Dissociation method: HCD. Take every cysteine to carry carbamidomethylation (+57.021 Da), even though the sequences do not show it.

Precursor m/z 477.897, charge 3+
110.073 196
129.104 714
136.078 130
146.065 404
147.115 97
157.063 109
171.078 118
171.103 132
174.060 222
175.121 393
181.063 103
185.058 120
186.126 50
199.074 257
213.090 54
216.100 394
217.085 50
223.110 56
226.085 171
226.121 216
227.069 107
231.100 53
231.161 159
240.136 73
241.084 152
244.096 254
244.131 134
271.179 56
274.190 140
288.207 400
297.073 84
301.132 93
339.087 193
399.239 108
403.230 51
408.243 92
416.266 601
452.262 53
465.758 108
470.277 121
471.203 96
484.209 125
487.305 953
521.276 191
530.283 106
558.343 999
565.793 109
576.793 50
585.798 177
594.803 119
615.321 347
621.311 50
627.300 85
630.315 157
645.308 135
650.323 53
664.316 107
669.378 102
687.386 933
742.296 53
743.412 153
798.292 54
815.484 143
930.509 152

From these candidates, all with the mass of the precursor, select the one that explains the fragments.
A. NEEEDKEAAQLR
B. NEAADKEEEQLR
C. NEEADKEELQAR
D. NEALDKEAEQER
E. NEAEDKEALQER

NEEEDKEAAQLR (A). Series b and y, matched ions: 13 for A, 5 for B, 5 for C, 3 for D and 3 for E.

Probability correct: 99%
What each peak is:
mz,ion
175.121,y1
216.100,a2
226.085,b2-H2O
227.069,b2-NH3
244.096,b2
244.131,internal-DK
271.179,y2-NH3
288.207,y2
399.239,y3-NH3
408.243,y7 2+
416.266,y3
465.758,y8 2+
470.277,y4-NH3
487.305,y4
521.276,y9-H2O 2+
530.283,y9 2+
558.343,y5
585.798,y10-H2O 2+
594.803,y10 2+
650.323,y11-H2O 2+
669.378,y6-H2O
687.386,y6
815.484,y7
930.509,y8